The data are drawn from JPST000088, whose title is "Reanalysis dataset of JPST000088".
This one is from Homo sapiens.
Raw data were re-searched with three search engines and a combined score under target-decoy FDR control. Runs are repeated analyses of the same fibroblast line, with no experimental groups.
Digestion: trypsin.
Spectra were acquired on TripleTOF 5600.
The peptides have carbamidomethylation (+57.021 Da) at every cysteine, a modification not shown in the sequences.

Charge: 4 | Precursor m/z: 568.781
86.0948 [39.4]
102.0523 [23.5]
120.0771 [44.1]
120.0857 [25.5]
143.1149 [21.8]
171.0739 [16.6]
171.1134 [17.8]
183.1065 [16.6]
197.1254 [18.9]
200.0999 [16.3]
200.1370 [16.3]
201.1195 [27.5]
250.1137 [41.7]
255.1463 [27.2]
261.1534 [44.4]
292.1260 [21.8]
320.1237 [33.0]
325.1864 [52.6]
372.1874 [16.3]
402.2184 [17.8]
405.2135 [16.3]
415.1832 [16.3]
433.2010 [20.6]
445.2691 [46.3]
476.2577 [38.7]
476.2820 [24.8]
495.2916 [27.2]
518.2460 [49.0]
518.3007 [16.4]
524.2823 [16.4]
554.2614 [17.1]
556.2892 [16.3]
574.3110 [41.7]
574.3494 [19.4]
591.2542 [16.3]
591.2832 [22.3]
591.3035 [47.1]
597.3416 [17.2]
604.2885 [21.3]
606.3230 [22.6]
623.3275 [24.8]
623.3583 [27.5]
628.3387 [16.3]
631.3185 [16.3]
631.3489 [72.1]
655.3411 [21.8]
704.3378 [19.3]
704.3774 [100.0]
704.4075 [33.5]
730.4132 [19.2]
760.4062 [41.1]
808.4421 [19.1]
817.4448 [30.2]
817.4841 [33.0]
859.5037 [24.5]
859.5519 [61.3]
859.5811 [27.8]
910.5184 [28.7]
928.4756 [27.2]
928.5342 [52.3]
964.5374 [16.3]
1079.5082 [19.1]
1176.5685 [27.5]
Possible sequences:
#1 AQPVQVAEGSEPDGFWEALGGK (prob. 90%)
Formula: C101H150N26O34
Monoisotopic mass: 2271.0808 Da
Intensity explained: 22%
Stretches of unproven order: A1-Q2, P3-Q5, A7-E11, D13-F15, A18-L19, G20-K22
Ion assignments:
- imm L/I, 86.0948
- imm F, 120.0771
- b2, 200.0999
- y3, 261.1534
- y7-NH3 2+, 372.1874
- y5, 445.2691
- b5, 524.2823
- y6, 574.3110
- b6-NH3, 606.3230
- b6, 623.3583
- y7, 760.4062
- y10, 1079.5082
- y11, 1176.5685